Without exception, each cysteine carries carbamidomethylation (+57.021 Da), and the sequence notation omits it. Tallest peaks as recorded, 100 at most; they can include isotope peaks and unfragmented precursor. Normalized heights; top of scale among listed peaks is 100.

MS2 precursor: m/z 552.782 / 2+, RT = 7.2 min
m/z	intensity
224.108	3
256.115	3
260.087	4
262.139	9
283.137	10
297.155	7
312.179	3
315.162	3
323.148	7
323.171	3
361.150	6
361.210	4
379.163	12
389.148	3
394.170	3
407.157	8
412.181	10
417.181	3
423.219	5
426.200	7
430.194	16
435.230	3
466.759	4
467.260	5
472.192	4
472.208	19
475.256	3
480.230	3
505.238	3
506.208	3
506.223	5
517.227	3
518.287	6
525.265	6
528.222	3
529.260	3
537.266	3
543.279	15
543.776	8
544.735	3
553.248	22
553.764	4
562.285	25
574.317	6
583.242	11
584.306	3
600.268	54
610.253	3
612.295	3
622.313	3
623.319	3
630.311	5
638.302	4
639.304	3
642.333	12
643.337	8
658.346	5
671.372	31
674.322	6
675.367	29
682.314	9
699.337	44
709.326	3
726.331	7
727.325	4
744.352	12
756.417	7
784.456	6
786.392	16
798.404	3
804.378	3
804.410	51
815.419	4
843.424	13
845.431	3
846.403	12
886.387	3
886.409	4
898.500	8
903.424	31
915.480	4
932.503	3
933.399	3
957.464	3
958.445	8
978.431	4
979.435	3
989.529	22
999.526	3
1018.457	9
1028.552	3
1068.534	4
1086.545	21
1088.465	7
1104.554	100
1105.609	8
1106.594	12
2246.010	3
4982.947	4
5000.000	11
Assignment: DGKELSNVDK
Match confidence: 0.99
Modified residues: none
Molecular formula: C45H77N13O19
Monoisotopic mass: 1103.5459 Da
Intensity explained: 41%
Backbone bonds with an ion: 9 of 9
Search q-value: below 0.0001
Measured neutral mass: 1103.549 Da
Order taken from the database: none
Annotation: 262.139 is y2 | 361.210 is y3 | 475.256 is y4 | 562.285 is y5 | 675.367 is y6 | 804.410 is y7 | 932.503 is y8 | 466.759 is y8 2+ | 989.529 is y9 | 430.194 is b4 | 543.279 is b5 | 630.311 is b6 | 744.352 is b7 | 843.424 is b8 | 958.445 is b9 | 658.346 is y6-NH3 | 786.392 is y7-H2O | 915.480 is y8-NH3 | 283.137 is b3-H2O | 412.181 is b4-H2O | 525.265 is b5-H2O | 612.295 is b6-H2O | 726.331 is b7-H2O | 727.325 is b7-NH3 | 1104.554 is parent | 467.260 is y8 2+ 13C

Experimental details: Sample from Adineta vaga. Bdelloid rotifer Adineta vaga was exposed to X-ray radiation and its soluble proteome was compared with non-irradiated animals at several times after irradiation. The aim was to find proteins induced by ionizing radiation, such as a horizontally acquired DNA ligase. Cleaved with trypsin. Acquisition was done on timsTOF Pro.